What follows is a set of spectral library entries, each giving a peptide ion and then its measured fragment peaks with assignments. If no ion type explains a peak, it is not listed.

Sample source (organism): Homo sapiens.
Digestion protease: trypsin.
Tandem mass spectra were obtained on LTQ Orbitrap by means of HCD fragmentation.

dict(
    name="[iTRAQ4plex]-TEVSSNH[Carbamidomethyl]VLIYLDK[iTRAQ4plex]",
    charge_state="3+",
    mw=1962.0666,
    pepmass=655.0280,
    msms=[(110.071,18.4,"imm(H)"),(136.076,14.9,"imm(Y)"),(145.108,22.3,"cleaved tag"),(195.112,5.3,"y2-NH3++"),(218.161,5.0,"a1"),(246.156,4.7,"b1"),(274.189,4.2,"y1-NH3"),(291.214,100.0,"y1"),(375.199,5.4,"b2"),(406.241,11.2,"y2"),(470.216,11.0,"b7-NH3++"),(474.266,7.7,"b3"),(478.730,43.1,"b7++"),(519.326,12.0,"y3"),(528.266,7.0,"b8++"),(528.767,9.0,"b8++ isotope"),(561.301,3.9,"b4"),(682.388,23.3,"y4"),(744.365,8.3,"b6-H2O"),(762.374,16.9,"b6"),(795.472,7.1,"y5"),(908.559,4.7,"y6")]
)
Posterior probability: 90%